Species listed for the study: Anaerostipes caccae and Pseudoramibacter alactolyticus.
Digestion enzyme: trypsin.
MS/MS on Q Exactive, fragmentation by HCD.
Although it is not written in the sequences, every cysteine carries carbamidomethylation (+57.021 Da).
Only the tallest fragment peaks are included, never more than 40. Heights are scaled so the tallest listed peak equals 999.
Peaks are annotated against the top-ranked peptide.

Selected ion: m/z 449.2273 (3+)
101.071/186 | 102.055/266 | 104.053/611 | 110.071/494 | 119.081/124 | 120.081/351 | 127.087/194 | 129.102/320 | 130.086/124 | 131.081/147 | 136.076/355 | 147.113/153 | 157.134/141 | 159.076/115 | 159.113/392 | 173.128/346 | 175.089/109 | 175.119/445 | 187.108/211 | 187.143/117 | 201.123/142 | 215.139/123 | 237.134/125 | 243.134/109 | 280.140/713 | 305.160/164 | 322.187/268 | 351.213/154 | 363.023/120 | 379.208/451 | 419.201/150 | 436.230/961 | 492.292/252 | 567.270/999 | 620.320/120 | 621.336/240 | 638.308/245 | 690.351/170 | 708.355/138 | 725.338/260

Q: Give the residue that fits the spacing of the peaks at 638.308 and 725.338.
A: Observed difference: 87.030. Matching residue: serine (S). Residue mass: 87.032.

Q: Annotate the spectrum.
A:
175.12	y1 +R
322.19	y2 +F
436.23	y3 +N
567.27	y4 +M
638.31	y5 +A
725.34	y6 +S
280.14	b3 +AAH
379.21	b4 +V
492.29	b5 +L
621.34	b6 +E
305.16	y2-17
419.20	y3-17
690.35	b7-18
351.21	a4
131.08	int(SA-28)
159.08	int(SA)
215.14	int(LE-28)
237.13	int(HV)
243.13	int(LE)
102.06	immonium E
104.05	immonium M
110.07	immonium H
120.08	immonium F

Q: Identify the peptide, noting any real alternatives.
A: AAHVLESAMNFR
Probability: 0.99

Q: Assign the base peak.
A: The ion observed at m/z 567.270 is y4. It represents the last 4 residues (MNFR), charge 1+.

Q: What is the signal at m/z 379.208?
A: At m/z 379.208 the ion is b4, which denotes the first 4 residues (AAHV), charge 1+.

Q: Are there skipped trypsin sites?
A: Zero.

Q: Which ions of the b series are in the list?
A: b3, b4, b5 and b6.